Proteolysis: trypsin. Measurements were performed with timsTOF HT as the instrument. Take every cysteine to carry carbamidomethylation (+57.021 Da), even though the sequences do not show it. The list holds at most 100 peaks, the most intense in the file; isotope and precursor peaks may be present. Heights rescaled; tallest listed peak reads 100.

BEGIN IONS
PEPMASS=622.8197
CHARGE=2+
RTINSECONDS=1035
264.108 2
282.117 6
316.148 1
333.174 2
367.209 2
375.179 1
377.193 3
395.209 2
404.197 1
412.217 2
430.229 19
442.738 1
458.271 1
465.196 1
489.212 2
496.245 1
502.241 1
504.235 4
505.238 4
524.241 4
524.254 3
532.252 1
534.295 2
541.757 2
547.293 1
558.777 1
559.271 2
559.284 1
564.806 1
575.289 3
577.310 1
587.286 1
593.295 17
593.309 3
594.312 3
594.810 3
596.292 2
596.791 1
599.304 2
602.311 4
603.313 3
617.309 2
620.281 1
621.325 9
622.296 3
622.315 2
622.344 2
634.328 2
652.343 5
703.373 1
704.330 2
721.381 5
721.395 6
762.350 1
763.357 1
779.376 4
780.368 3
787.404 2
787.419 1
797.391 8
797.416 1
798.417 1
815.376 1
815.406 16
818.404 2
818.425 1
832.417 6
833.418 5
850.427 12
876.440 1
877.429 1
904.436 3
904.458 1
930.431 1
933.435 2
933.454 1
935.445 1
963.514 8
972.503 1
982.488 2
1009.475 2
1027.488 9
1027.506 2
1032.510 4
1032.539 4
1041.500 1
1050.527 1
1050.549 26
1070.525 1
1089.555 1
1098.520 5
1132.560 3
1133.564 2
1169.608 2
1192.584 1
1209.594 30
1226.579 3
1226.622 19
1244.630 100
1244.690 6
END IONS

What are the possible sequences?
GHSLEKYPDAK (99%)

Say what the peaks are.
b3-H2O 264.108, b3 282.117, y3-NH3 316.148, y3 333.174, a4 367.209, b4-H2O 377.193, b4 395.209, y4-H2O 412.217, y4 430.229, b5 524.241, int(LEKY) 534.295, y5-H2O 575.289, y5 593.295, b6-H2O 634.328, b6 652.343, y6-H2O 703.373, y6 721.381, a7 787.404, b7-H2O 797.391, b7 815.406, y7-H2O 832.417, y7-H2O 13C 833.418, y7 850.427, y8 963.514, b9-H2O 1009.475, b9 1027.488, y9-H2O 1032.539, y9 1050.549, a10 1070.525, b10 1098.520, y10-H2O 1169.608, precursor 1244.630

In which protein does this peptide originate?
Uncharacterized protein (D1631_06715, A0A3M7TDQ6), residues 110 to 120 (other genes whose proteins hold it: 1).

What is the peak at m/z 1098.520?
m/z 1098.520 is b10: the first 10 residues (GHSLEKYPDA), charge 1+.

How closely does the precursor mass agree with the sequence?
The m/z calculates to 622.8171, so the error is +4.1 ppm.

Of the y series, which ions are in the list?
y3, y4, y5, y6, y7, y8 and y9.